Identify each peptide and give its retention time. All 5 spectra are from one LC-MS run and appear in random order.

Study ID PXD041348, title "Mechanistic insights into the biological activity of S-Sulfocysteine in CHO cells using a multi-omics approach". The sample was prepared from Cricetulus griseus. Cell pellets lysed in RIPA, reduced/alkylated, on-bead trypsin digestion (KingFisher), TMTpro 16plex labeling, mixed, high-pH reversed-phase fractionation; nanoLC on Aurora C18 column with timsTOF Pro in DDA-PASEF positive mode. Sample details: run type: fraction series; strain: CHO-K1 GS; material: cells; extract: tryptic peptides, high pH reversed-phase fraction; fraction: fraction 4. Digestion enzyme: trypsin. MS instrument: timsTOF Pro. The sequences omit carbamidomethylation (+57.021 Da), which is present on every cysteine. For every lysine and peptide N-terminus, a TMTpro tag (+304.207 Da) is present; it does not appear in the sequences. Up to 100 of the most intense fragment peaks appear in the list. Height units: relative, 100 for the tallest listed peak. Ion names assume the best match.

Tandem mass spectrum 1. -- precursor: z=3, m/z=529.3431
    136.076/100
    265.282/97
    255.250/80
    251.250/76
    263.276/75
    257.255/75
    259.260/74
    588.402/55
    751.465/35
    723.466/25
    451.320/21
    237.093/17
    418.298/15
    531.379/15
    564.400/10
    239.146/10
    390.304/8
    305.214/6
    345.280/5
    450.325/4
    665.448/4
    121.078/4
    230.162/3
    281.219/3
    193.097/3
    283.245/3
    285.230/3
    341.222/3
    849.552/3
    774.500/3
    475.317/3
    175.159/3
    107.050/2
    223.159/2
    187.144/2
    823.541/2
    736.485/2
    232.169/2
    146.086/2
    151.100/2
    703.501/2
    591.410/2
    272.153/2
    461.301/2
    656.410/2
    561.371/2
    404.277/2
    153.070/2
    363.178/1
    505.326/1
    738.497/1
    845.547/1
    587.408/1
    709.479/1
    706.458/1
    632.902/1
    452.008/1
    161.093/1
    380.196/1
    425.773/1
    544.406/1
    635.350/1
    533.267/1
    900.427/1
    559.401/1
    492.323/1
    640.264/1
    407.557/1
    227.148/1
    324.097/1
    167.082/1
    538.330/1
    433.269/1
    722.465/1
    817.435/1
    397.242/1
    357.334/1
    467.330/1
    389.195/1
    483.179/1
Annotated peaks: 136.076 Y immonium, 305.214 intact tag, 390.304 a1, 418.298 b1, 451.320 y1, 531.379 b2, 564.400 y2, 588.402 b3, 665.448 y3, 723.466 a4, 736.485 y4, 751.465 b4
Rank 1: LLGYVATLK (prob. 99%)
tR = 144.8 min

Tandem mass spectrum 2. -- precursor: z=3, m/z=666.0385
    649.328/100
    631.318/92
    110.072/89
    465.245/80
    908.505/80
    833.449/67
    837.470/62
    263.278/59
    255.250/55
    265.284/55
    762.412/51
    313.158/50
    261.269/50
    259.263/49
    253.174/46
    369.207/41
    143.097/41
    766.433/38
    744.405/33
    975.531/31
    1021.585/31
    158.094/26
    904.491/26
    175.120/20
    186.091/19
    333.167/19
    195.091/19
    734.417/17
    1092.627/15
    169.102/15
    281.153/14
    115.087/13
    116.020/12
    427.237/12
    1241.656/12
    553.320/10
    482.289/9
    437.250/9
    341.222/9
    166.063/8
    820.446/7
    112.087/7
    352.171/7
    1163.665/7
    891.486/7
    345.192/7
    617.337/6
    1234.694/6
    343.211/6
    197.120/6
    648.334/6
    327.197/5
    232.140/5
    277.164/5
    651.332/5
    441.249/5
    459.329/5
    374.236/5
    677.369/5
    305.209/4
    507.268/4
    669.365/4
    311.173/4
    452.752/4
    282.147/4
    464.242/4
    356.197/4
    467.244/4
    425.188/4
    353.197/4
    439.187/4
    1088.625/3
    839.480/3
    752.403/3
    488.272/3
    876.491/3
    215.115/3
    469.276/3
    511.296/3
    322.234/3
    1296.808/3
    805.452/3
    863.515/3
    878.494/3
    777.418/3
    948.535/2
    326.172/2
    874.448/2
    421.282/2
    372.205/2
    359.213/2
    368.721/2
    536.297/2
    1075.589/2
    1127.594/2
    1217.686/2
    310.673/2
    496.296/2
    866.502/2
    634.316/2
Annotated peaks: 110.072 H immonium, 112.087 R-NH3 immonium, 158.094 y1-NH3, 175.120 y1, 215.115 y2-NH3, 232.140 y2, 277.164 y5++, 352.171 y3-NH3, 437.250 a1, 465.245 b1, 482.289 y4, 511.296 y10++, 536.297 y5-NH3, 553.320 y5, 631.318 b3-H2O, 649.328 b3, 734.417 a4, 744.405 b4-H2O, 762.412 b4, 766.433 y7, 805.452 a5, 820.446 y8-NH3, 833.449 b5, 837.470 y8, 876.491 a6, 891.486 y9-NH3, 904.491 b6, 908.505 y9, 975.531 b7, 1021.585 y10, 1075.589 y11-NH3, 1088.625 b8, 1092.627 y11, 1163.665 y12, 1217.686 y13-NH3, 1234.694 y13
Rank 1: CPSIAAAIAAVNALHGR (prob. 99%)
tR = 137.1 min

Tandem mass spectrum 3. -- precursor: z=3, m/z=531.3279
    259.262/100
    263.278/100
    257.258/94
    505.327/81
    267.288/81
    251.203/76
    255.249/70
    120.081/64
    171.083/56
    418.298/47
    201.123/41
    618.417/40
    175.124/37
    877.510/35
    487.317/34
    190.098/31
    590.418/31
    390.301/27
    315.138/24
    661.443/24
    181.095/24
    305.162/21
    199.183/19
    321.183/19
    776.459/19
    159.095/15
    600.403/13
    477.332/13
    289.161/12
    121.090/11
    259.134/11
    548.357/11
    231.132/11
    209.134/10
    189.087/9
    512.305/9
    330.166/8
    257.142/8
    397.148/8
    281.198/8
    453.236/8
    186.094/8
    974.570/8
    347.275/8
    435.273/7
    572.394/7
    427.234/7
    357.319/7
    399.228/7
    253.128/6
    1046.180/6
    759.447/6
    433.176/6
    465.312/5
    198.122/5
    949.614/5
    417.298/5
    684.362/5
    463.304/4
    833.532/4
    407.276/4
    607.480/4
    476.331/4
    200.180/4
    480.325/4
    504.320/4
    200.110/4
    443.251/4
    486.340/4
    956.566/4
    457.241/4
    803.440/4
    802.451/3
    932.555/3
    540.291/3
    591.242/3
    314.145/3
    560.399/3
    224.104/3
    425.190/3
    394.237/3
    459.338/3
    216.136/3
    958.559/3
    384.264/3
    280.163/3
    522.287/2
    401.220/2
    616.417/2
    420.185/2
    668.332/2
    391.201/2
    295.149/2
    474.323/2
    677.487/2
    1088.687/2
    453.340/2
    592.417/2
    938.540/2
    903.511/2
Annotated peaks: 120.081 F immonium, 305.162 y2-NH3, 330.166 internal TDL, 390.301 a1, 399.228 internal SLPT, 418.298 b1, 435.273 y3, 443.251 internal TDLL, 477.332 a2, 487.317 b2-H2O, 505.327 b2, 548.357 y4, 590.418 a3, 600.403 b3-H2O, 618.417 b3, 661.443 y5, 759.447 y6-NH3, 776.459 y6, 877.510 y7, 956.566 y8-H2O, 974.570 y8
Rank 1: LSLPTDLLIFR (prob. 99%)
tR = 169.6 min

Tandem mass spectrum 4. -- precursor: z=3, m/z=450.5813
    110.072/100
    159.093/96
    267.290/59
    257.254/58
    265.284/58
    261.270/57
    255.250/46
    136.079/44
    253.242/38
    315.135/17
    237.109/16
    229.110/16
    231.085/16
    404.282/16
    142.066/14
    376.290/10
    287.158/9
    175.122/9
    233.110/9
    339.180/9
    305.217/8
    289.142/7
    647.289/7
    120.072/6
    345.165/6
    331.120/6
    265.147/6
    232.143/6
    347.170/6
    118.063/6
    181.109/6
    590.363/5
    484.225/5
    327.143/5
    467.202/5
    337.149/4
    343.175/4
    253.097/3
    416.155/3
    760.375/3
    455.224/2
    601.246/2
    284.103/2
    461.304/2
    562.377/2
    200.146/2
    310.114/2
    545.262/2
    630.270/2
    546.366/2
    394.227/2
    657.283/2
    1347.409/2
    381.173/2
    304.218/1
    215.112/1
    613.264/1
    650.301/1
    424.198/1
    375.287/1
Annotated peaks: 110.072 H immonium, 159.093 W immonium, 175.122 y1, 215.112 y2-NH3, 232.143 y2, 305.217 intact tag, 310.114 internal HDG, 347.170 y3, 376.290 a1, 404.282 b1, 416.155 internal YHD, 467.202 y4-NH3, 484.225 y4, 562.377 a2, 590.363 b2, 630.270 y5-NH3, 647.289 y5, 760.375 y6
Rank 1: VWLYHDGR (prob. 99%)
tR = 78.1 min

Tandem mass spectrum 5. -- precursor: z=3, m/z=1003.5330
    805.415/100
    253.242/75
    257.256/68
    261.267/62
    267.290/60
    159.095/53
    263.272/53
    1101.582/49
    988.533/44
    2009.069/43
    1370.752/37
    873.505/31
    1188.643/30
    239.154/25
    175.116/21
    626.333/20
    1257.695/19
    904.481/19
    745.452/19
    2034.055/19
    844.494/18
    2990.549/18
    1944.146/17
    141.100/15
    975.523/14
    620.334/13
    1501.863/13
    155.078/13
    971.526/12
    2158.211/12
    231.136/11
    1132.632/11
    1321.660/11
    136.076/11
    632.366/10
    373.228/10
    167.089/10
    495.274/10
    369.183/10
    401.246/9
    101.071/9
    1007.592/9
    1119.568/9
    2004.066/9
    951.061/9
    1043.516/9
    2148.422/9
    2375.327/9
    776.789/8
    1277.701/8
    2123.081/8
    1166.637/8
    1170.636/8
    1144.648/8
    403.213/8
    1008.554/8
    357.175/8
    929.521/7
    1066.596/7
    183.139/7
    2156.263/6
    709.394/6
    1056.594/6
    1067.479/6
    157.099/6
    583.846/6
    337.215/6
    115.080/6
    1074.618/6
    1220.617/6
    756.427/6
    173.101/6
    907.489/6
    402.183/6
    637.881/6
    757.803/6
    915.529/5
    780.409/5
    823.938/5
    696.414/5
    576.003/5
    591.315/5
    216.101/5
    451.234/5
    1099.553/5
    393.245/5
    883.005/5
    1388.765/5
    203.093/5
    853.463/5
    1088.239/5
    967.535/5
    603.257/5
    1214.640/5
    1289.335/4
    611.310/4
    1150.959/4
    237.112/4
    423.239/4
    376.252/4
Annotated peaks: 101.071 Q immonium, 175.116 y1, 357.175 internal LQD, 376.252 b1, 403.213 y7++, 451.234 y3, 632.366 b3, 745.452 b4, 805.415 y7, 873.505 b5, 904.481 y8, 971.526 b6-NH3, 975.523 y9, 988.533 b6, 1170.636 b8-H2O, 1188.643 b8, 1220.617 y11, 1257.695 b9-H2O, 1321.660 y12, 1370.752 b10-H2O, 1388.765 b10, 1501.863 b11, 2034.055 b15
Rank 1: AQQLQDISSLLWTNMAVPSVAEFR (prob. 99%)
tR = 172.4 min